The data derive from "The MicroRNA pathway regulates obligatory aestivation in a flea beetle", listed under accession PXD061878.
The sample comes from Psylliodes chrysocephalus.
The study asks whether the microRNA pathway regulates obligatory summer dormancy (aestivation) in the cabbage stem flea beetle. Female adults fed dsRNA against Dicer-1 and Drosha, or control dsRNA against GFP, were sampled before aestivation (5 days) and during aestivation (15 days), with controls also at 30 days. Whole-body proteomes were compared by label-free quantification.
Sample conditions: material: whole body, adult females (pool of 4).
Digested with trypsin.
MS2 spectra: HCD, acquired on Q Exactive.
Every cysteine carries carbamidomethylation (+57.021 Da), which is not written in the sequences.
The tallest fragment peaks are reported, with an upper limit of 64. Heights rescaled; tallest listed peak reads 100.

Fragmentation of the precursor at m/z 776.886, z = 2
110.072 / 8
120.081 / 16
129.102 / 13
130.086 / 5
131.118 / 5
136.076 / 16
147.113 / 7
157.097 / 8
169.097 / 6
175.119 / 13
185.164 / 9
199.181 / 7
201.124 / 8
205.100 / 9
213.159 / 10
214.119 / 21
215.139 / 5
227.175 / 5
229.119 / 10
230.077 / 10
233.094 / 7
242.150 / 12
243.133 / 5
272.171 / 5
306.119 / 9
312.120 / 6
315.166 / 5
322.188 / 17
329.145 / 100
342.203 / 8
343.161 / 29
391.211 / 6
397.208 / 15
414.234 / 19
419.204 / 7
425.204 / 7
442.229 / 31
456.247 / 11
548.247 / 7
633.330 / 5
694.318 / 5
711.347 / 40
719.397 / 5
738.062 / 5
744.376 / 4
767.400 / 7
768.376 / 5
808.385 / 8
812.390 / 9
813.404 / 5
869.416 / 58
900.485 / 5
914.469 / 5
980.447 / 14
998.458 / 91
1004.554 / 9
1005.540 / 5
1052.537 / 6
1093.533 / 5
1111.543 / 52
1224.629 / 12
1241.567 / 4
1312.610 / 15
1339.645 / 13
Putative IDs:
  VNDLIEGTPYEFR (prob. 99%)
Modifications: none; Theoretical neutral mass: 1551.7569 Da; Intensity explained: 73%; Bond coverage: 9 of 12; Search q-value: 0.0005; Source protein: non-specific serine/threonine protein kinase (PSYICH_LOCUS4557, A0A9P0CR31); Position in protein: 5193-5205
Peak identities:
| m/z | ion |
|---|---|
| 175.119 | y1 |
| 322.188 | y2 |
| 711.347 | y5 |
| 812.390 | y6 |
| 869.416 | y7 |
| 998.458 | y8 |
| 1111.543 | y9 |
| 1224.629 | y10 |
| 1339.645 | y11 |
| 214.119 | b2 |
| 329.145 | b3 |
| 442.229 | b4 |
| 694.318 | y5-17 |
| 980.447 | y8-18 |
| 1093.533 | y9-18 |
| 312.120 | b3-17 |
| 425.204 | b4-17 |
| 414.234 | a4 |
| 768.376 | p-17^2+ |
| 199.181 | int(LI-28) |
| 201.124 | int(DL-28) |
| 215.139 | int(IE-28) |
| 227.175 | int(LI) |
| 229.119 | int(DL) |
| 230.077 | int(ND) |
| 243.133 | int(IE) |
| 342.203 | int(DLI) |
| 343.161 | int(NDL) |
| 456.247 | int(NDLI) |
| 120.081 | Imm-F |
| 136.076 | Imm-Y |